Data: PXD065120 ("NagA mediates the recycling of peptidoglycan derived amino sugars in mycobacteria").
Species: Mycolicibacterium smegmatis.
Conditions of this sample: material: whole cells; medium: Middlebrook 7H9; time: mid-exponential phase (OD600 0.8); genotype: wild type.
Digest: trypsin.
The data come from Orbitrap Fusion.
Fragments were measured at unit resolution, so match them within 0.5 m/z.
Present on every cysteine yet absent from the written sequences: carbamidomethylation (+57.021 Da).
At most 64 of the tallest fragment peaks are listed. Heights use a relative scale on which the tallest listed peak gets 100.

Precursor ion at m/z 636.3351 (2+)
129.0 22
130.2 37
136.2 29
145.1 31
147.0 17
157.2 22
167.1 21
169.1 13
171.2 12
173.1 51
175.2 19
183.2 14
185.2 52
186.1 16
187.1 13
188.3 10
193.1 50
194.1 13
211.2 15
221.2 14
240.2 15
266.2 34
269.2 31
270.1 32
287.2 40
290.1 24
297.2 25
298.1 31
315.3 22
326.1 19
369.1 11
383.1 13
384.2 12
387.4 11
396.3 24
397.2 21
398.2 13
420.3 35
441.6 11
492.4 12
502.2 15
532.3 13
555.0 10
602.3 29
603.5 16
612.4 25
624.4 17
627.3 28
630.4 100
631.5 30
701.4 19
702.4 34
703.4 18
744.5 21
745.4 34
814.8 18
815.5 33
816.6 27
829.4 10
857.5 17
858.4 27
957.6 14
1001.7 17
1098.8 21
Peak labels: 129.0 is y1-18 | 147.0 is y1 | 287.2 is a2 | 297.2 is b2-18 | 298.1 is b2-17 | 315.3 is b2 | 396.3 is b3-18 | 420.3 is y4 | 612.4 is y6-18 | 624.4 is b5-18 | 627.3 is precursor-18(2+) | 630.4 is y6 | 631.5 is y6+i | 745.4 is y7 | 858.4 is y8 | 957.6 is y9
Sequence: QWVIDPIDGTK
Estimated probability: 0.99
Elemental formula: C58H90N14O18 | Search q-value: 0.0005 | From protein: Histidinol-phosphatase (MSMEG_2083, A0QU56) | Position in protein: 81-91 | Taxon: Mycolicibacterium smegmatis | Observed mass: 1270.656 Da | Residues whose order the peaks leave open: Q1-W2, P6-I7, D8-T10